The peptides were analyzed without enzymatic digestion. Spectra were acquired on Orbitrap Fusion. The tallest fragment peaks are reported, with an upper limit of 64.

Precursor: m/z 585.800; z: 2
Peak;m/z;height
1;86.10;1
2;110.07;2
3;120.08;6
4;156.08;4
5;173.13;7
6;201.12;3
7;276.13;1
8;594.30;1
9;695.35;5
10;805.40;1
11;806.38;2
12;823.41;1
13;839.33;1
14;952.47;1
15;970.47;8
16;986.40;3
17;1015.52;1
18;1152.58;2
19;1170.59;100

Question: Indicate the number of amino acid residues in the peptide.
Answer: Its length is 10 residues.

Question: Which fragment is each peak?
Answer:
156.08  y_1+
594.30  y_5+
695.35  y_6+
823.41  y_7+
970.47  y_8+
201.12  b_2+
1015.52  b_9+
805.40  y_7-H2O+
806.38  y_7-NH3+
952.47  y_8-H2O+
173.13  a_2+
1170.59  precursor+
86.10  L/I immonium
110.07  H immonium
120.08  F immonium

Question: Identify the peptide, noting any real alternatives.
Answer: SLFQTSHTLH
Est. probability: 0.99